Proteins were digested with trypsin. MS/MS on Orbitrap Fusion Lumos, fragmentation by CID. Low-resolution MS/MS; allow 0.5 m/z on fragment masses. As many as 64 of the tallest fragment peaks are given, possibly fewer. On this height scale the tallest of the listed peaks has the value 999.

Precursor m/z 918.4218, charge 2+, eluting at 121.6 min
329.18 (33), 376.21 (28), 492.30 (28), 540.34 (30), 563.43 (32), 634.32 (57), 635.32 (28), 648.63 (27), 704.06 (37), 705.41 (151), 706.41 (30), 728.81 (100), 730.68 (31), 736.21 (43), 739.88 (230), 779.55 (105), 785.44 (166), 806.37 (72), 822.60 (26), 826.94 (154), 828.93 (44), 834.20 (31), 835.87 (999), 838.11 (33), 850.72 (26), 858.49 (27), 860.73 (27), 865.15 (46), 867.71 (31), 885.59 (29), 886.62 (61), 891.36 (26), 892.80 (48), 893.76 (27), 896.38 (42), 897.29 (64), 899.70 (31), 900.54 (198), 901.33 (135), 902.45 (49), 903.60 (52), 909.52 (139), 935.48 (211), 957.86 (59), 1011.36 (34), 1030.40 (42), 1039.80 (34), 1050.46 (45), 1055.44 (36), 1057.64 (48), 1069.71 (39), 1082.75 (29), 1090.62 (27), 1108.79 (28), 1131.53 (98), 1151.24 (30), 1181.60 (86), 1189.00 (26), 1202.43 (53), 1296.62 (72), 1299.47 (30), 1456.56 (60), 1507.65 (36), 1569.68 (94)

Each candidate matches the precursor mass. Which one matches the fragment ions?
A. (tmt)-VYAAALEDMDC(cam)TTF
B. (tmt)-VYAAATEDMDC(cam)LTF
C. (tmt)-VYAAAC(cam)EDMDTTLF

(B)

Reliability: near certain
Interpreted peaks: 540.34 y4 | 901.33 y7 | 1030.40 y8 | 1131.53 y9 | 1202.43 y10 | 1507.65 y13 | 329.18 b1 | 492.30 b2 | 563.43 b3 | 634.32 b4 | 705.41 b5 | 806.37 b6 | 935.48 b7 | 1050.46 b8 | 1181.60 b9 | 1296.62 b10 | 1456.56 b11 | 1569.68 b12 | 909.52 p-H2O++ | 635.32 b4 isotope | 706.41 b5 isotope | 902.45 y7 isotope